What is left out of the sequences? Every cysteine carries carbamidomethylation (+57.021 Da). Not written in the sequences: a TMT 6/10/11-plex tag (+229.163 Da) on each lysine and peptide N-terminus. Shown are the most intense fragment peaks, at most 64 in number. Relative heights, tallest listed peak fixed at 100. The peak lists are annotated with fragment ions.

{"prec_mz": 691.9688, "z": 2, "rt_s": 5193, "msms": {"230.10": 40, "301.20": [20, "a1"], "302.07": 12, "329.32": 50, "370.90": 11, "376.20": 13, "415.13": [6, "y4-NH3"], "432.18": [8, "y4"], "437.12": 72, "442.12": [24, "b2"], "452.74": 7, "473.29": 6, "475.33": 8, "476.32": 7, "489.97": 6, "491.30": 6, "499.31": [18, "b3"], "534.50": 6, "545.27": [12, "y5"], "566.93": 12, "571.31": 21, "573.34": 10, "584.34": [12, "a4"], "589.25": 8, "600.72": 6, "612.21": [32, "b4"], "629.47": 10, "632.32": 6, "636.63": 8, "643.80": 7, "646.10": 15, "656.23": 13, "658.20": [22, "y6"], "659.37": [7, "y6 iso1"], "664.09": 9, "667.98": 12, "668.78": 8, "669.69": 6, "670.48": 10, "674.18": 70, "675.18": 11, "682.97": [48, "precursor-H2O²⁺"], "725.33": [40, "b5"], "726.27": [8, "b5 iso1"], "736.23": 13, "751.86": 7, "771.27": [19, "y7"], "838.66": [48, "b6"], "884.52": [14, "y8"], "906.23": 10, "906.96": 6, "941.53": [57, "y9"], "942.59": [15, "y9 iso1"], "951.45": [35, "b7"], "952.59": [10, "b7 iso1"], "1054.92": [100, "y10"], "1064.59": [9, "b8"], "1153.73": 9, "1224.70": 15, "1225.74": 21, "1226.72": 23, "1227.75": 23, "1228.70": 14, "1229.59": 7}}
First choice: VLGLLLLLGSR [high]
Chemical formula: C62[13C]4H120N15[15N]O15
Calculated monoisotopic mass: 1381.9224 Da
Neutral mass: 1381.923 Da
Order taken from the database: G9-R11

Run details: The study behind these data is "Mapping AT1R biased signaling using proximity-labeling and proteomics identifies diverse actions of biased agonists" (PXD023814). The biological source of the sample is Homo sapiens. Experimental condition: material: cells (streptavidin-enriched proximity-labeled proteins); genotype: doxycycline-inducible AT1R-APEX overexpression; extract: biotin-streptavidin enrichment; method: TMT multiplexed labeling, Orbitrap. Digestion enzyme: trypsin. Peptide fragmentation: CID. Fragment m/z values are accurate only to about 0.5.